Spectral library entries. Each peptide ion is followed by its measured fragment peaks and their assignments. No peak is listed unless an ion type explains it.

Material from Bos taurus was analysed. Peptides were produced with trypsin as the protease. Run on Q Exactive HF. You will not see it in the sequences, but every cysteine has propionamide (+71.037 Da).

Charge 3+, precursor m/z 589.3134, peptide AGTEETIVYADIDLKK
BEGIN PEAKS
• 136.08 | 100% "imm Y"
• 965.54 | 64% "y8"
• 802.46 | 48% "y7"
• 129.10 | 40% "y1-18"
• 731.43 | 38% "y6"
• 1064.60 | 32% "y9"
• 783.39 | 25% "b8-18"
• 231.10 | 23% "internal TE"
• 684.32 | 21% "b7-18"
• 147.11 | 20% "y1"
• 388.29 | 20% "y3"
• 159.08 | 19% "internal GT"
• 483.27 | 16% "y8^2+"
• 212.10 | 15% "b3-18"
• 185.16 | 15% "internal IV-28"
• 571.23 | 13% "b6-18"
• 503.32 | 12% "y4"
• 213.16 | 12% "internal IV"
• 129.07 | 12% "b2"
END PEAKS
Est. probability: 0.99

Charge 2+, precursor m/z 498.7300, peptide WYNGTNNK
BEGIN PEAKS
• 159.09 | 100% "imm W"
• 647.31 | 79% "y6"
• 322.16 | 70% "a2"
• 810.37 | 37% "y7"
• 129.10 | 32% "y1-18"
• 533.26 | 25% "y5"
• 375.20 | 19% "y3"
• 490.22 | 18% "parent-17^2+"
• 261.16 | 15% "y2"
• 350.15 | 14% "b2"
• 630.28 | 13% "y6-17"
• 147.11 | 13% "y1"
• 136.08 | 12% "imm Y"
• 476.24 | 12% "y4"
• 130.09 | 12% "y1-17"
• 84.08 | 12% "imm K-17"
• 159.08 | 10% "internal GT"
• 629.30 | 7% "y6-18"
• 87.06 | 6% "imm N"
END PEAKS
Est. probability: 0.99

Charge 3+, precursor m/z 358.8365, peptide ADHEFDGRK
BEGIN PEAKS
• 180.62 | 100% "y3^2+"
• 84.08 | 95% "imm K-17"
• 129.10 | 95% "y1-18"
• 147.11 | 78% "y1"
• 110.07 | 67% "imm H"
• 444.72 | 36% "y7^2+"
• 130.09 | 35% "y1-17"
• 120.08 | 35% "imm F"
• 84.04 | 32% "imm E-18"
• 502.23 | 26% "y8^2+"
• 475.26 | 25% "y4"
• 751.37 | 20% "y6"
• 102.06 | 19% "imm E"
• 159.08 | 18% "a2"
• 324.13 | 17% "b3"
• 296.82 | 17% "y7^3+"
• 622.33 | 17% "y5"
• 88.04 | 16% "imm D"
• 112.09 | 14% "imm R-17"
• 382.13 | 13% "internal DHE"
• 187.07 | 13% "b2"
• 493.23 | 12% "y8-18^2+"
• 453.17 | 11% "b4"
• 367.18 | 10% "y6-18^2+"
• 529.20 | 10% "internal DHEF"
• 352.83 | 10% "parent-18^3+"
END PEAKS
Est. probability: 0.99